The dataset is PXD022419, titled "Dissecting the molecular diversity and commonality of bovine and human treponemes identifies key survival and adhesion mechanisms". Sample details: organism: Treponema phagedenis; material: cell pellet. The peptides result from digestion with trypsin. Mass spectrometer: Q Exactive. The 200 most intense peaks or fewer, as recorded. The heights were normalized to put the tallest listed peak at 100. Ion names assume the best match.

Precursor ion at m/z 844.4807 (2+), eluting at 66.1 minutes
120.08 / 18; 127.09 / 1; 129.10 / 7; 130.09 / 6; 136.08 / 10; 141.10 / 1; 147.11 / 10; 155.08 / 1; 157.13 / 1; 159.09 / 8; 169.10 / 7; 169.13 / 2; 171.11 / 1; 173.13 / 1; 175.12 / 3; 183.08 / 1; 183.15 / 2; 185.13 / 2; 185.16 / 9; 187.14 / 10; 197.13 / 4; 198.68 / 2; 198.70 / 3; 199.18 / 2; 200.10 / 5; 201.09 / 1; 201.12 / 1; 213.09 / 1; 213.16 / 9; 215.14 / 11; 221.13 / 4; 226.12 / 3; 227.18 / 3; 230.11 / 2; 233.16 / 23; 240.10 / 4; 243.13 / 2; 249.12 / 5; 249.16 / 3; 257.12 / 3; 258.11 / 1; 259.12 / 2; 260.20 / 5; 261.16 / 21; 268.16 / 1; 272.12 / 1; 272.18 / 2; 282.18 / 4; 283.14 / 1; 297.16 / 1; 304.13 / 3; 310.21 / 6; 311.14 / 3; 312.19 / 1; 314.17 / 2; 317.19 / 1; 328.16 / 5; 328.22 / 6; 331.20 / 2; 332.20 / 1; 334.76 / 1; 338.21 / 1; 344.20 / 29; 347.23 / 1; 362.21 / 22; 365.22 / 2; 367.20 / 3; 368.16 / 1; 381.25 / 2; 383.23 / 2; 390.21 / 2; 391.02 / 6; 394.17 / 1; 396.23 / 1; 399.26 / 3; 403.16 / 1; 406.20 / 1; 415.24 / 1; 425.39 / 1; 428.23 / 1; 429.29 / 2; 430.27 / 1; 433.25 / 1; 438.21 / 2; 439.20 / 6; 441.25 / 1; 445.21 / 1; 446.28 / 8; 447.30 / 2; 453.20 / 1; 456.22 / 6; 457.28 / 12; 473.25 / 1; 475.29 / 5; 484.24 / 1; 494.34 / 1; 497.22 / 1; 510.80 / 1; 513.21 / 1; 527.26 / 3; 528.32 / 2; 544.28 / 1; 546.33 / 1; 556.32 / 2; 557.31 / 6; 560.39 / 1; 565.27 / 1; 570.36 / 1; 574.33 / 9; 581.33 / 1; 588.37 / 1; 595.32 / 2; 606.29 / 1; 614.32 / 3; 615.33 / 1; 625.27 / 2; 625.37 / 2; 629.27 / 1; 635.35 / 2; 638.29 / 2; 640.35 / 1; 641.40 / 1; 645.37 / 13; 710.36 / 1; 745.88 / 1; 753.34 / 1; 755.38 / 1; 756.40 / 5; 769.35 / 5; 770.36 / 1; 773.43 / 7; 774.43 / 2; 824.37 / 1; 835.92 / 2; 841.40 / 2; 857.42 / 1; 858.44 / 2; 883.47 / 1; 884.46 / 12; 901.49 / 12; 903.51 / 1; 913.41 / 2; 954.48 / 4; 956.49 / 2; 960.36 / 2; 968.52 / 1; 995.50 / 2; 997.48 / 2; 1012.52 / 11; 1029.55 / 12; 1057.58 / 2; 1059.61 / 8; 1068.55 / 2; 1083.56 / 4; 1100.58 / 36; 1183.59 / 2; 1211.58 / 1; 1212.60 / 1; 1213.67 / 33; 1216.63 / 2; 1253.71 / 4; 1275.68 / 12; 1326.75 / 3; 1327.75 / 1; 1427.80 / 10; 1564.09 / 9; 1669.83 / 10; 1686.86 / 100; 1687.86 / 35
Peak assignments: y1 +K 147.11, y2 +L 260.20, y3 +W 446.28, y4 +Q 574.33, y5 +A 645.37, y6 +Q 773.43, y7 +Q 901.49, y8 +Q 1029.55, y9 +A 1100.58, y10 +L 1213.67, y11 +I 1326.75, y12 +T 1427.80, b2 +FI 261.16, b3 +T 362.21, b4 +I 475.29, b5 +L 588.37, y1-H2O 129.10, y1-NH3 130.09, y4-H2O 556.32, y4-NH3 557.31, y6-NH3 756.40, y7-NH3 884.46, y8-NH3 1012.52, y9-NH3 1083.56, b3-H2O 344.20, b4-H2O 457.28, b5-H2O 570.36, b6-H2O 641.40, a2 233.16, a4 447.30, internal LA-CO 157.13, internal LA 185.13, internal IT-CO 187.14, internal IT-H2O 197.13, internal IL-CO 199.18, internal AQ 200.10, internal IT 215.14, internal IL 227.18, internal QQ 257.12, internal ITI-H2O 310.21, internal AQQ 328.16, internal ITI 328.22, internal TILA 399.26, internal QWL 428.23, internal AQQQ 456.22, F immonium 120.08, W immonium 159.09, y11 iso1 1327.75
Best match: FITILAQQQAQWLK
How sure: confident, 99%
Chemical formula: C80H126N20O20 | Share of listed intensity explained: 51% | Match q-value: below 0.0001 | Precursor neutral mass: 1686.947 Da | Order taken from the database: F1-I2